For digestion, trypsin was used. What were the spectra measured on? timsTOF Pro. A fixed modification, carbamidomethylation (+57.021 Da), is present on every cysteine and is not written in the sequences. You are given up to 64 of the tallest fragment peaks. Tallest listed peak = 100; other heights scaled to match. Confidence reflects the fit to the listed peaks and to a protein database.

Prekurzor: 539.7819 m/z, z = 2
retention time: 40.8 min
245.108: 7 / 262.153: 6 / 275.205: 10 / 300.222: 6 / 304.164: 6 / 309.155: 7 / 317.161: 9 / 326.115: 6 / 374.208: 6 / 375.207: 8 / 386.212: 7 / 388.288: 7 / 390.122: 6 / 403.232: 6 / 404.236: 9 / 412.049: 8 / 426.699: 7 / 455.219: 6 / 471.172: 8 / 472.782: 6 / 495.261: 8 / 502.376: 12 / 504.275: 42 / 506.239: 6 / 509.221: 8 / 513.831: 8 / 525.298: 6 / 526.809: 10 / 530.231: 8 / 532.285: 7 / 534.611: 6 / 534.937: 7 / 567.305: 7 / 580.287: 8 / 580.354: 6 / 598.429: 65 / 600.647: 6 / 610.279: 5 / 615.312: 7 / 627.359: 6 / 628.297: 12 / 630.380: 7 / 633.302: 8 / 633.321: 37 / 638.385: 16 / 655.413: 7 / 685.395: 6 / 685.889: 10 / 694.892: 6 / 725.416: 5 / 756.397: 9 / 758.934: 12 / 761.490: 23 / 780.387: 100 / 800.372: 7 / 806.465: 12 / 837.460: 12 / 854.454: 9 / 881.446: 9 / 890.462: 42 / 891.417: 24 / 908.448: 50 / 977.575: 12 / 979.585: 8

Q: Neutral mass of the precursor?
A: From (m/z − 1.00728) × 2 we get 1077.549 Da.

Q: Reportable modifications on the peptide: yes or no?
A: No, none.

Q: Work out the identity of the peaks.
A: y2 +ER 304.16, y3 +V 403.23, y4 +T 504.28, y5 +E 633.32, y5++ 317.16, y6 +F 780.39, y7 +Q 908.45, y5-H2O 615.31, y7-NH3 891.42

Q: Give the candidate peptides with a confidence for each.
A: GIQFETVER [99%]

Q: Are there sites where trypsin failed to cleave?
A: No site was missed.

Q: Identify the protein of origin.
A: DNA ligase (ligA, A5FE87), residues 575 to 583.

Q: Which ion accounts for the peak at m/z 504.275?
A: The peak at m/z 504.275 comes from y4, that is, the last 4 residues (TVER), charge 1+.